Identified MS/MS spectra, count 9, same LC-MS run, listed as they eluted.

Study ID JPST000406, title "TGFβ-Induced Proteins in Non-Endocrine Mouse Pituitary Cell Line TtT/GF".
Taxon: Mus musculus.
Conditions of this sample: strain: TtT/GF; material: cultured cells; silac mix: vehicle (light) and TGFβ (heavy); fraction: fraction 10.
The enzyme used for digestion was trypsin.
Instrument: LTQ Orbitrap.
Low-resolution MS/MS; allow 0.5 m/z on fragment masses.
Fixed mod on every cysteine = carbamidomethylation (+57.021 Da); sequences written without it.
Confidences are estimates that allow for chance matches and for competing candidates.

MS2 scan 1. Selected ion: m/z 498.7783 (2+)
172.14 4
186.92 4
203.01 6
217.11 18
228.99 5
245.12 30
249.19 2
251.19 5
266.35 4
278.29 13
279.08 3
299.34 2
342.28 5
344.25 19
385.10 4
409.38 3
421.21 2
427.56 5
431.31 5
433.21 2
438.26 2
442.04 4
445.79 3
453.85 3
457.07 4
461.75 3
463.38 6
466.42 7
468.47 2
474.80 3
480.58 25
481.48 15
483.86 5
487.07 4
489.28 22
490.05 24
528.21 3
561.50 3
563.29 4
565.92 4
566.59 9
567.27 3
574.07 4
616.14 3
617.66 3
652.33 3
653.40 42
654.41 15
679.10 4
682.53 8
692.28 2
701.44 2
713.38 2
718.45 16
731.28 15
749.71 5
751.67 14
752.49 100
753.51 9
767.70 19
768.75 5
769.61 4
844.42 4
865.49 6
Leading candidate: MLVSGAGDIK[Label:13C(6)]
Conf.: secure, 99%
Matched intensity: 51%
Assigned peaks: y_8 (752.49); y_7 (653.40); b_2 (245.12); precursor-H2O++ (490.05); b_3 (344.25); a_2 (217.11); y_7 isotope (654.41); b_8 (731.28); y_8 isotope (753.51); y_9 (865.49); b_4 (431.31); b_9 (844.42); y_2 (266.35); b_8-H2O (713.38); y_4 (438.26); y_2-NH3 (249.19)

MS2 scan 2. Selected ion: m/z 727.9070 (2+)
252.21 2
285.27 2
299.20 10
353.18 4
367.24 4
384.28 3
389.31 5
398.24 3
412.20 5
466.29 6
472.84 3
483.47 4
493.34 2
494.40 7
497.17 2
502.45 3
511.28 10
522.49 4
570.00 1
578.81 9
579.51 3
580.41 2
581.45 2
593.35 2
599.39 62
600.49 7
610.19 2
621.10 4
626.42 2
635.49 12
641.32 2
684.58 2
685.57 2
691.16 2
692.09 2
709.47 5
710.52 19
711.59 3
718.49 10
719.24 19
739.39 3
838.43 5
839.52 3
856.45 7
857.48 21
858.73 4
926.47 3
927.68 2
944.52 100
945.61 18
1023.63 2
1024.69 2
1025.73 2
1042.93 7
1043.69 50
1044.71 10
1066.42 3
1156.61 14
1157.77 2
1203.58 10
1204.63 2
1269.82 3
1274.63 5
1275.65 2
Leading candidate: GQLLVSEEPLHAR[Label:13C(6)]
Conf.: secure, 99%
Matched intensity: 83%; Protein match: Chondroitin sulfate proteoglycan 4 (Cspg4, Q8VHY0); Taxon: Mus musculus
Assigned peaks: y_8 (944.52); y_5 (599.39); y_9 (1043.69); y_7 (857.48); precursor-H2O++ (719.24); b_7-NH3 or y_6-H2O (710.52); y_8 isotope (945.61); y_10 (1156.61); y_11++ (635.49); b_11 (1203.58); y_9 isotope (1044.71); b_5 (511.28); b_3 (299.20); y_10++ (578.81); y_5 isotope (600.49); b_8 (856.45); b_5-NH3 (494.40); y_3 (389.31); b_7-H2O (709.47); b_4 (412.20); b_12 (1274.63); b_8-H2O (838.43); a_5 (483.47); y_9++ (522.49); a_4 (384.28); y_8-H2O (926.47); y_8++ (472.84); y_11 (1269.82); y_4 (502.45); y_2 (252.21); y_10 isotope (1157.77); b_11 isotope (1204.63); b_12 isotope (1275.65); b_5-H2O (493.34)

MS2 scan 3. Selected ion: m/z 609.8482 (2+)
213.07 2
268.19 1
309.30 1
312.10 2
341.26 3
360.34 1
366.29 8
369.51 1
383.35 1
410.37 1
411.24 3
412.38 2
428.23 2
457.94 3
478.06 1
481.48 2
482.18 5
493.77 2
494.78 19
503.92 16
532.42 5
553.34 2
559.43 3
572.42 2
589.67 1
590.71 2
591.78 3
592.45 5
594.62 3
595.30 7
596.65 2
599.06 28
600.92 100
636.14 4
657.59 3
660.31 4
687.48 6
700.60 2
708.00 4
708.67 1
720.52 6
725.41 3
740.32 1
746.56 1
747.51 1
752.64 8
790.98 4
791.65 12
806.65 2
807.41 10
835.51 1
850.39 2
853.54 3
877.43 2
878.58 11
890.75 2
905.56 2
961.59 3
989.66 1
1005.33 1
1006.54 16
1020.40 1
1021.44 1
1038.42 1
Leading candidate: QEAVALLQGQR[Label:13C(6)]
Conf.: secure, 99%
Matched intensity: 42%; Protein match: Adapter molecule crk (Crk, Q64010); Taxon: Mus musculus
Assigned peaks: precursor-H2O++ (600.92); y_7 (791.65); y_3 (366.29); b_6-NH3 (595.30); y_6 (720.52); b_5-NH3 (482.18); y_9 (961.59); b_8 (853.54); b_4-NH3 (411.24); b_7 (725.41); y_8 (890.75)

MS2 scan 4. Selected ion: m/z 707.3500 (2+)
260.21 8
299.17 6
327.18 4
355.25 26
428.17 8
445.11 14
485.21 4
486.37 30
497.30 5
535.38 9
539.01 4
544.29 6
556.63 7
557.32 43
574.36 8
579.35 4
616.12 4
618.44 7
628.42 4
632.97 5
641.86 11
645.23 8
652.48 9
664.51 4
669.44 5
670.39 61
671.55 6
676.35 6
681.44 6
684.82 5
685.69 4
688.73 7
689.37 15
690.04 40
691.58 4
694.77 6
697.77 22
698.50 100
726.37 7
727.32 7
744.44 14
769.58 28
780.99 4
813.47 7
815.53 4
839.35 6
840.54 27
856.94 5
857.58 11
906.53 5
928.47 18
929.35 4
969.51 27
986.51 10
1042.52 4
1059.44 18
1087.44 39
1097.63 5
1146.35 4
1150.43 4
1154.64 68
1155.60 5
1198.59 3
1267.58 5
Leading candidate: MQGQEAVLAMSSR[Label:13C(6)]
Conf.: secure, 99%
Matched intensity: 69%; Protein match: Splicing factor 3B subunit 3 (Sf3b3, Q921M3); Taxon: Mus musculus
Assigned peaks: precursor-H2O++ (698.50); y_11 (1154.64); y_6 (670.39); y_5 (557.32); y_4 (486.37); y_7 (769.58); y_9 (969.51); y_8 (840.54); y_3 (355.25); b_9 (928.47); b_10 (1059.44); b_7 (744.44); b_4 (445.11); b_8 (857.58); y_12++ (641.86); y_6-H2O (652.48); b_2 (260.21); b_6 (645.23); b_4-NH3 (428.17); b_5 (574.36); b_7-NH3 (727.32); b_7-H2O (726.37); b_3-H2O (299.17); y_6 isotope (671.55); b_8-H2O (839.35); y_11 isotope (1155.60); y_10 (1097.63); b_9 isotope (929.35); b_10-NH3 (1042.52); b_6-NH3 (628.42)

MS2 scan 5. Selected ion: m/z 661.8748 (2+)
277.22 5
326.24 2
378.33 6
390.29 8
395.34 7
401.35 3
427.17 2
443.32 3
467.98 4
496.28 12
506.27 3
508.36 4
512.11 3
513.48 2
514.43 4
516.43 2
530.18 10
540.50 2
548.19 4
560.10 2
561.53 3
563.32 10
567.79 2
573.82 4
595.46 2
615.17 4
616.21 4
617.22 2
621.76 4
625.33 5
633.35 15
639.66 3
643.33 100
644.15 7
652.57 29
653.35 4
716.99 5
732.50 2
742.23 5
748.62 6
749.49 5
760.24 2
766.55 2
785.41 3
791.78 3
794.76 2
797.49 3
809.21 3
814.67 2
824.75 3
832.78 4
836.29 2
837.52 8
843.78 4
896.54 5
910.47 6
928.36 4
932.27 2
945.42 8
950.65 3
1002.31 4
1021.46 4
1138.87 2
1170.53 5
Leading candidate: AIELFSVGQGPAK[Label:13C(6)]
Conf.: secure, 99%
Matched intensity: 52%; Protein match: Glycylpeptide N-tetradecanoyltransferase 1 (Nmt1, O70310); Taxon: Mus musculus
Assigned peaks: b_6-H2O (643.33); precursor-H2O++ (652.57); a_6 (633.35); y_10-H2O++ (496.28); y_6 (563.32); b_9 (945.42); b_6-H2O isotope (644.15); y_4 (378.33); y_9 (896.54); b_12 (1170.53); y_5 (506.27); b_4 (427.17)

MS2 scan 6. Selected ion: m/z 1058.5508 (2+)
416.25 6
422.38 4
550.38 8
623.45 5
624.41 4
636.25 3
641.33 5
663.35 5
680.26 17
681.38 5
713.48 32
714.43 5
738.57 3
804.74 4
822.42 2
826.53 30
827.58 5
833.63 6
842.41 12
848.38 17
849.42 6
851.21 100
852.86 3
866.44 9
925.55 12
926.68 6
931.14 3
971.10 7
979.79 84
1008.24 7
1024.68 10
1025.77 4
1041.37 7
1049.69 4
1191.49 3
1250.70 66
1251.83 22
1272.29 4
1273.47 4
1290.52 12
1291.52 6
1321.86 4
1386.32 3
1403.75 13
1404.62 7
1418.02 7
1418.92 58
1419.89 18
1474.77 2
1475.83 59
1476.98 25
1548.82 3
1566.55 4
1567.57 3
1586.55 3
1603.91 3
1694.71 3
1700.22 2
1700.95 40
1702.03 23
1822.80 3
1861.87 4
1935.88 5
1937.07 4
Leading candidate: TGPCPQGPAPEVVIYQQLR[Label:13C(6)]
Conf.: secure, 99%
Matched intensity: 88%; Protein match: Prostaglandin reductase 1 (Ptgr1, Q91YR9); Taxon: Mus musculus
Assigned peaks: y_15++ (851.21); y_17++ (979.79); y_10 (1250.70); y_13 (1475.83); y_12 (1418.92); y_15 (1700.95); y_5 (713.48); y_6 (826.53); y_13 isotope (1476.98); y_15 isotope (1702.03); y_10 isotope (1251.83); y_12 isotope (1419.89); b_7-H2O (680.26); b_9-H2O (848.38); b_14 (1403.75); y_7 (925.55); b_13 (1290.52); y_8 (1024.68); b_9 (866.44); y_4 (550.38); y_18++ (1008.24); b_14 isotope (1404.62); y_7 isotope (926.68); b_4 (416.25); b_13 isotope (1291.52); b_6 (641.33); y_6 isotope (827.58); b_6-H2O (623.45); b_18 (1935.88); y_5 isotope (714.43); y_3 (422.38); y_8 isotope (1025.77); b_18 isotope (1937.07); y_11 (1321.86); precursor-H2O++ (1049.69); y_16++ (931.14); b_12 (1191.49); b_15-H2O (1548.82); b_17 (1822.80); y_13++ (738.57); y_14 (1603.91); b_16 (1694.71)

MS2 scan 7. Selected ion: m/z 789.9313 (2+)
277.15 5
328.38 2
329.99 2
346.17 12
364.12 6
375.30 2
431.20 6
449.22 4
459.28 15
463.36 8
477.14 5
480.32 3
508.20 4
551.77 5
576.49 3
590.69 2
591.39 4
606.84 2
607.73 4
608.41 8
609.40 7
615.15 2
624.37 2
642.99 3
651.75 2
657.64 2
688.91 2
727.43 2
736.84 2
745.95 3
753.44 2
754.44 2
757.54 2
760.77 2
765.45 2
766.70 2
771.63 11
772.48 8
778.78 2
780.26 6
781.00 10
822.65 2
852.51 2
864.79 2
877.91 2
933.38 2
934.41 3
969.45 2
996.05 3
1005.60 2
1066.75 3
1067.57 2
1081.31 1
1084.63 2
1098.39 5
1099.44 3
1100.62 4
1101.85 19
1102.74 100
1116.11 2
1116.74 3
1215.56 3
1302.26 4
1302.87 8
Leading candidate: FESLPAGSTLIFYK[Label:13C(6)]
Conf.: secure, 99%
Matched intensity: 58%
Assigned peaks: y_10 (1102.74); b_4-H2O (459.28); b_3-H2O (346.17); b_8-H2O (771.63); precursor-H2O++ (781.00); y_3 (463.36); y_12 (1302.87); y_11++ (608.41); b_3 (364.12); b_2 (277.15); b_4 (477.14); a_4 (449.22); y_4 (576.49); y_8 (934.41); b_11 (1116.74); y_10-H2O (1084.63); y_9 (1005.60)

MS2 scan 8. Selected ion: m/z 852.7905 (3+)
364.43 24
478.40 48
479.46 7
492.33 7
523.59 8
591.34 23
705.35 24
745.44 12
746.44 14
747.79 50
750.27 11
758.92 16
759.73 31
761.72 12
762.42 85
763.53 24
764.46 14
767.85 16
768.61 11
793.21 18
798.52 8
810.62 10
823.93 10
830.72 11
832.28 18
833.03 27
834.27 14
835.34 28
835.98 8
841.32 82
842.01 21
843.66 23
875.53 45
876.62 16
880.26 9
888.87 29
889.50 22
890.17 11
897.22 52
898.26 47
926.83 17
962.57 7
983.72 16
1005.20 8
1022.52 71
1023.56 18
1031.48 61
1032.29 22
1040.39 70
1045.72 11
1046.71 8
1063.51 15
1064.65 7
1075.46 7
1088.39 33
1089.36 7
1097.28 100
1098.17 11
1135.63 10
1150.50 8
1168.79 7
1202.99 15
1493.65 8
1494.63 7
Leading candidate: QK[Label:13C(6)]VEGSEPTTPFNLFIGNLNPNK[Label:13C(6)]
Conf.: secure, 99%
Matched intensity: 58%; Protein match: Nucleolin (Ncl, P09405); Taxon: Mus musculus
Assigned peaks: b_20++ (1097.28); y_7 (762.42); b_15++ (841.32); y_9 (1022.52); b_19++ (1040.39); y_16++ (897.22); y_13++ (747.79); y_4 (478.40); y_8 (875.53); y_6 (705.35); y_7 isotope (763.53); y_5 (591.34); y_9 isotope (1023.56); b_17++ (926.83); b_18++ (983.72); b_14++ (767.85); b_14-H2O++ (758.92); y_8 isotope (876.62); b_22++ (1202.99); b_10 (1063.51); b_7-H2O (746.44); y_7-NH3 (745.44); y_10 (1135.63); y_18++ (1005.20); y_4 isotope (479.46); b_9 (962.57); b_10 isotope (1064.65)

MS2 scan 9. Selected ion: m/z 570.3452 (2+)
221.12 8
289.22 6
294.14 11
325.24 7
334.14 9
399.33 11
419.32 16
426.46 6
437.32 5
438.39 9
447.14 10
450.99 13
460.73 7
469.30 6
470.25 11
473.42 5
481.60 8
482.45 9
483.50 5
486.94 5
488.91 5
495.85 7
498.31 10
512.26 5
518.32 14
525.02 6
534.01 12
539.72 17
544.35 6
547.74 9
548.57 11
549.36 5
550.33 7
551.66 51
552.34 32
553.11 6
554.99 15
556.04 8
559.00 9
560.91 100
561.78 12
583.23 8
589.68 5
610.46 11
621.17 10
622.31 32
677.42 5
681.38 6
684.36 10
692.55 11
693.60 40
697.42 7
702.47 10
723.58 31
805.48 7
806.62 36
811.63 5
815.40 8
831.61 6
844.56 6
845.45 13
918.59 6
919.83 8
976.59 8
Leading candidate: YGLLAAILGDK[Label:13C(6)]
Conf.: probable, 90%
Matched intensity: 48%; Protein match: NADH dehydrogenase [ubiquinone] 1 alpha subcomplex subunit 10, mitochondrial (Ndufa10, Q99LC3); Taxon: Mus musculus
Assigned peaks: precursor-H2O++ (560.91); y_5 (551.66); y_7 (693.60); y_8 (806.62); y_6 (622.31); a_4 (419.32); b_5 (518.32); b_7 (702.47); b_7-H2O (684.36); b_4 (447.14); b_3 (334.14); y_4 (438.39); b_8 (815.40); b_2 (221.12); y_10 (976.59); y_9 (919.83); y_3 (325.24); a_9 (844.56); y_10++ (488.91)